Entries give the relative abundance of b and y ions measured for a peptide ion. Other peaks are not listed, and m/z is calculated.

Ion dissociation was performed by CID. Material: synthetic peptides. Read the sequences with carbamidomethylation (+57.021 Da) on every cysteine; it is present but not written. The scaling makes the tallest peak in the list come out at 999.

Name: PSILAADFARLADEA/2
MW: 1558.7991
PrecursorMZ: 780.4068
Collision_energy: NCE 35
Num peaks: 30
298.176 82 b3
334.124 70 y3
373.196 14 y7(2+)
405.162 162 y4
411.260 58 b4
482.297 181 b5
518.246 152 y5
521.788 167 b10(2+)
539.762 76 y10(2+)
553.334 150 b6
575.280 53 y11(2+)
578.330 519 b11(2+)
613.848 340 b12(2+)
668.361 220 b7
671.362 624 b13(2+)
674.347 180 y6
731.880 711 y14(2+)
745.384 999 y7
815.430 13 b8
886.467 184 b9
1007.479 69 y9
1042.568 130 b10
1078.516 261 y10
1149.553 313 y11
1155.652 419 b11
1226.689 49 b12
1262.638 110 y12
1341.716 129 b13
1375.722 115 y13
1462.754 17 y14

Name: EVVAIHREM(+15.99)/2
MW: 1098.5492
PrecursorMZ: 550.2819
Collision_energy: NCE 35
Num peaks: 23
166.053 17 y1
229.118 116 b2
294.632 54 y4(2+)
295.096 37 y2
325.187 1 b6(2+)
328.187 105 b3
351.174 94 y5(2+)
386.692 225 y6(2+)
399.224 188 b4
403.238 11 b7(2+)
436.226 699 y7(2+)
451.197 334 y3
467.759 117 b8(2+)
485.761 127 y8(2+)
512.308 111 b5
588.256 999 y4
649.367 137 b6
701.340 359 y5
772.377 420 y6
805.468 72 b7
871.445 140 y7
934.510 31 b8
970.514 1 y8

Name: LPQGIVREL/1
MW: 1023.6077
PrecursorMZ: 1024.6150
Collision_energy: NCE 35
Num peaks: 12
339.203 11 b3
396.224 68 b4
417.246 21 y3
509.308 48 b5
516.314 28 y4
608.377 92 b6
629.398 16 y5
686.420 213 y6
764.478 324 b7
814.478 118 y7
893.520 360 b8
911.531 999 y8

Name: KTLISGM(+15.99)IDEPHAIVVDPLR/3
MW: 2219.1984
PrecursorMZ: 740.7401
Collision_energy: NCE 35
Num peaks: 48
230.150 8 b2
272.179 28 b5(2+)
288.203 7 y2
300.179 8 y5(2+)
343.234 32 b3
374.207 5 b7(2+)
385.256 740 y3
406.255 12 y7(2+)
430.749 6 b8(2+)
456.318 52 b4
488.263 14 b9(2+)
500.283 53 y4
510.303 82 y9(2+)
543.350 35 b5
552.784 26 b10(2+)
558.830 350 y10(2+)
599.351 112 y5
600.372 42 b6
601.310 22 b11(2+)
623.351 141 y11(2+)
669.840 200 b12(2+)
680.865 40 y12(2+)
698.420 201 y6
705.358 309 b13(2+)
747.407 24 b7
761.900 193 b14(2+)
810.924 25 y14(2+)
811.435 372 b15(2+)
811.504 372 y7
839.435 196 y15(2+)
860.491 74 b8
860.969 74 b16(2+)
882.541 312 y8
882.951 312 y16(2+)
918.482 999 b17(2+)
939.493 245 y17(2+)
967.009 20 b18(2+)
975.518 261 b9
996.035 291 y18(2+)
1019.600 24 y9
1046.559 304 y19(2+)
1104.561 227 b10
1116.652 49 y10
1201.613 12 b11
1245.695 24 y11
1338.672 5 b12
1360.722 6 y12
1409.709 4 b13

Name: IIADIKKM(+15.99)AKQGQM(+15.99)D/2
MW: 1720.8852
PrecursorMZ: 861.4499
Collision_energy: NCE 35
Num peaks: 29
281.080 56 y2
298.213 18 b3
391.760 48 b7(2+)
409.139 28 y3
413.239 314 b4
466.160 120 y4
526.324 371 b5
564.844 198 b10(2+)
594.219 257 y5
655.334 999 y11(2+)
657.384 169 b12(2+)
712.847 253 y12(2+)
721.413 390 b13(2+)
722.314 400 y6
748.366 534 y13(2+)
782.513 375 b7
793.351 352 y7
794.931 858 b14(2+)
804.908 211 y14(2+)
929.549 380 b8
940.386 357 y8
1000.586 361 b9
1068.481 401 y9
1128.681 603 b10
1196.576 252 y10
1256.740 112 b11
1309.660 115 y11
1313.761 137 b12
1424.687 25 y12

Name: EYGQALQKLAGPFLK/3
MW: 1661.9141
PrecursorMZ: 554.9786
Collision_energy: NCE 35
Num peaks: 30
252.663 21 y4(2+)
260.197 18 y2
281.173 15 y5(2+)
293.113 16 b2
316.692 59 y6(2+)
350.135 4 b3
373.234 3 y7(2+)
407.265 7 y3
437.281 114 y8(2+)
478.193 5 b4
501.311 99 y9(2+)
504.318 164 y4
516.280 113 b9(2+)
557.853 9 y10(2+)
561.340 899 y5
580.309 31 b11(2+)
593.371 427 y11(2+)
628.835 7 b12(2+)
632.377 999 y6
657.401 13 y12(2+)
662.314 8 b6
685.911 136 y13(2+)
702.370 44 b13(2+)
745.461 71 y7
758.912 35 b14(2+)
767.443 64 y14(2+)
790.373 7 b7
873.556 7 y8
918.468 14 b8
1031.552 4 b9

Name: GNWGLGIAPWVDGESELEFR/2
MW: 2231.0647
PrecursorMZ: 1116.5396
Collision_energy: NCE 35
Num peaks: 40
322.187 9 y2
358.151 2 b3
415.172 9 b4
451.230 14 y3
528.257 28 b5
564.314 30 y4
585.278 31 b6
590.778 4 y10(2+)
683.817 3 y11(2+)
693.357 12 y5
698.362 38 b7
732.344 33 y12(2+)
767.862 28 y13(2+)
769.399 104 b8
780.389 44 y6
824.404 12 y14(2+)
852.915 19 y15(2+)
866.452 12 b9
909.431 35 y7
909.457 35 y16(2+)
966.453 114 y8
1031.007 123 y18(2+)
1052.531 130 b10
1081.480 167 y9
1151.600 51 b11
1180.548 79 y10
1266.627 41 b12
1323.648 16 b13
1366.627 34 y11
1452.691 24 b14
1463.680 999 y12
1534.717 647 y13
1539.723 10 b15
1647.801 43 y14
1668.765 19 b16
1704.823 143 y15
1781.849 18 b17
1817.907 6 y16
1874.928 12 y17
1910.892 15 b18

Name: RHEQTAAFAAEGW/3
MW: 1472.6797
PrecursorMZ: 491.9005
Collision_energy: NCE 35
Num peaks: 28
205.097 156 y1
212.109 1 b3(2+)
262.119 196 y2
276.138 4 b4(2+)
294.167 3 b2
326.662 7 b5(2+)
362.180 21 b6(2+)
391.161 52 y3
397.699 30 b7(2+)
423.210 1 b3
462.198 28 y4
471.233 62 b8(2+)
506.752 120 b9(2+)
533.235 12 y5
542.270 206 b10(2+)
551.268 4 b4
606.791 999 b11(2+)
635.302 761 b12(2+)
652.316 2 b5
659.297 1 y12(2+)
680.304 6 y6
723.353 4 b6
751.341 4 y7
794.390 8 b7
822.378 1 y8
923.426 1 y9
941.459 9 b8
1012.496 10 b9

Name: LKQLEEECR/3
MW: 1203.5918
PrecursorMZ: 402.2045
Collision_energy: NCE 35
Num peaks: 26
121.597 1 b2(2+)
168.078 7 y2(2+)
175.119 176 y1
232.600 44 y3(2+)
242.168 236 b4(2+)
242.186 236 b2
297.121 127 y4(2+)
306.689 574 b5(2+)
335.150 460 y2
361.642 155 y5(2+)
370.245 125 b3
371.211 384 b6(2+)
418.184 57 y6(2+)
435.732 95 b7(2+)
464.192 777 y3
482.214 395 y7(2+)
483.329 299 b4
515.747 14 b8(2+)
546.261 707 y8(2+)
593.235 999 y4
612.372 193 b5
722.277 39 y5
741.414 43 b6
835.361 4 y6
870.457 5 b7
963.420 6 y7